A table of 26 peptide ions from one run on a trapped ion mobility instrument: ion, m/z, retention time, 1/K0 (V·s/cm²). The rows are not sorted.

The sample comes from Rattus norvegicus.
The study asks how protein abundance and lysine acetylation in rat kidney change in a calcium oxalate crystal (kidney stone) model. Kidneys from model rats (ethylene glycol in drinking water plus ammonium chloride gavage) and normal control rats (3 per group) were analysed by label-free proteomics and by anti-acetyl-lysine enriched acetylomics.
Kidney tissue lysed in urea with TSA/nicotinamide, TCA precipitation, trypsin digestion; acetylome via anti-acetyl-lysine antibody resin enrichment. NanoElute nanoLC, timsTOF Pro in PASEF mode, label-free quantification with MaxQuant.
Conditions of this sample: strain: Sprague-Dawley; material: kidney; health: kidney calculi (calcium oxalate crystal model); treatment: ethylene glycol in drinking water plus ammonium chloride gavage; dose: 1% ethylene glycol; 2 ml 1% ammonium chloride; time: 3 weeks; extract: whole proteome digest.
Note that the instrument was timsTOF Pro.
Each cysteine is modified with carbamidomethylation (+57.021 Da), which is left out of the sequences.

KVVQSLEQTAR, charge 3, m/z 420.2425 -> 1/K0 0.770, RT 11.5 min
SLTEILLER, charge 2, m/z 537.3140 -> 1/K0 0.886, RT 61.9 min
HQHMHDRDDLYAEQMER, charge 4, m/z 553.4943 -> 1/K0 0.859, RT 11.8 min
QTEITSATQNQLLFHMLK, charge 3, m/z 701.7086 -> 1/K0 0.973, RT 67.8 min
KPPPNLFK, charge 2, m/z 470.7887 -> 1/K0 0.849, RT 18.5 min
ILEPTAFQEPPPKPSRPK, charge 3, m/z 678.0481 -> 1/K0 0.922, RT 33.3 min
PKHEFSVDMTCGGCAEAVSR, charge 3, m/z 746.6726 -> 1/K0 0.936, RT 28.0 min
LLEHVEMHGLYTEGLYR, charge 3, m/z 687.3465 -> 1/K0 0.925, RT 52.7 min
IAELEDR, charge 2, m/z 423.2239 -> 1/K0 0.812, RT 14.5 min
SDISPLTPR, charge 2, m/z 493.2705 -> 1/K0 0.838, RT 27.5 min
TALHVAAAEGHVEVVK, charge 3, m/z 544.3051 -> 1/K0 0.897, RT 26.2 min
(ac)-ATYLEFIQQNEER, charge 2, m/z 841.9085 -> 1/K0 1.166, RT 80.1 min
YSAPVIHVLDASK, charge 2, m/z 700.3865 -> 1/K0 1.015, RT 45.5 min
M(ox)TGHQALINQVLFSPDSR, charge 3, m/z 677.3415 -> 1/K0 0.937, RT 56.3 min
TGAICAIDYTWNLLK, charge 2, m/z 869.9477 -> 1/K0 1.143, RT 80.1 min
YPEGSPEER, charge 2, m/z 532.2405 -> 1/K0 0.881, RT 9.2 min
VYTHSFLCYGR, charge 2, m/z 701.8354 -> 1/K0 1.035, RT 35.1 min
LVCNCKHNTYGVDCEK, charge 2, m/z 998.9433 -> 1/K0 1.196, RT 9.0 min
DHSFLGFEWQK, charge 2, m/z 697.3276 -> 1/K0 0.985, RT 63.7 min
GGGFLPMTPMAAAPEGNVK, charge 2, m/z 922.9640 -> 1/K0 1.133, RT 67.0 min
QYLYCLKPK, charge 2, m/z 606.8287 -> 1/K0 0.982, RT 28.5 min
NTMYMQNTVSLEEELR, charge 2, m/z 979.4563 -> 1/K0 1.186, RT 61.7 min
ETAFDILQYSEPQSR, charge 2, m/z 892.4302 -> 1/K0 1.119, RT 68.1 min
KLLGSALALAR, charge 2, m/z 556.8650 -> 1/K0 0.940, RT 41.4 min
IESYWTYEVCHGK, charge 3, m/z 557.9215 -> 1/K0 0.847, RT 40.9 min
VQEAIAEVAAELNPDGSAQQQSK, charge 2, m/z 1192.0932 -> 1/K0 1.314, RT 64.8 min